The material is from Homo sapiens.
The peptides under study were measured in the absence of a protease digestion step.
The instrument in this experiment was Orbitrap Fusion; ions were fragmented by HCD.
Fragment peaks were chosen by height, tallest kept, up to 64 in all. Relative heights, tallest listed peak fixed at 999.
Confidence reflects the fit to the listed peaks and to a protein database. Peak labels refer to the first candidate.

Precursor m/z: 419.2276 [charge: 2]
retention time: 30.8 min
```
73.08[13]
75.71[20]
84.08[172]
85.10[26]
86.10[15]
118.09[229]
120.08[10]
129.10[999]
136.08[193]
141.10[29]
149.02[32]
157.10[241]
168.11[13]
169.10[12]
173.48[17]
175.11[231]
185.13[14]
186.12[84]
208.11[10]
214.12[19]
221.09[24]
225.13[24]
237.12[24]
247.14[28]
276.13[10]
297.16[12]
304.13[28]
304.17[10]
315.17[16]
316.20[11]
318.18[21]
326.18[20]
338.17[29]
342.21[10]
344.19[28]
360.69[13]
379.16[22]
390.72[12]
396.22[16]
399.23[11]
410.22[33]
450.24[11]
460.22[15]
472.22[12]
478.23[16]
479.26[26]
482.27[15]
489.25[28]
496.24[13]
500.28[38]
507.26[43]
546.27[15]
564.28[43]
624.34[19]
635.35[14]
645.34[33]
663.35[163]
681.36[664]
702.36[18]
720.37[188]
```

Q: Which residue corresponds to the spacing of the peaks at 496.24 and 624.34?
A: The step is 128.10; lysine (K) has residue mass 128.09 and matches it.

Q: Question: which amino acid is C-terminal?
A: That is valine (V).

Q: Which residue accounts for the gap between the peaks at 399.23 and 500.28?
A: The interval measures 101.05 and matches threonine (T), residue mass 101.05.

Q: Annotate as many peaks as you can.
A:
| m/z | ion |
|---|---|
| 118.09 | y_1 +V |
| 175.11 | y_2 +G |
| 338.17 | y_3 +Y |
| 496.24 | y_5 +GT |
| 624.34 | y_6 +K |
| 681.36 | y_7 +G |
| 390.72 | y_8^2 +V |
| 157.10 | b_2 +GV |
| 214.12 | b_3 +G |
| 342.21 | b_4 +K |
| 399.23 | b_5 +G |
| 500.28 | b_6 +T |
| 663.35 | b_7 +Y |
| 720.37 | b_8 +G |
| 360.69 | b_8^2 |
| 478.23 | y_5-H2O |
| 482.27 | b_6-H2O |
| 645.34 | b_7-H2O |
| 702.36 | b_8-H2O |
| 129.10 | a_2 |
| 186.12 | a_3 |
| 635.35 | a_7 |
| 410.22 | p-H2O^2 |
| 221.09 | YG internal |
| 344.19 | GKGT internal |
| 379.16 | GTYG internal |
| 450.24 | KGTY internal |
| 84.08 | Imm-K-NH3 |
| 136.08 | Imm-Y |

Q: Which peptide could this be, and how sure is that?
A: GVGKGTYGV
Posterior probability: 0.99

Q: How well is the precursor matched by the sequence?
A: Theory gives m/z 419.2269; the error is then +1.7 ppm.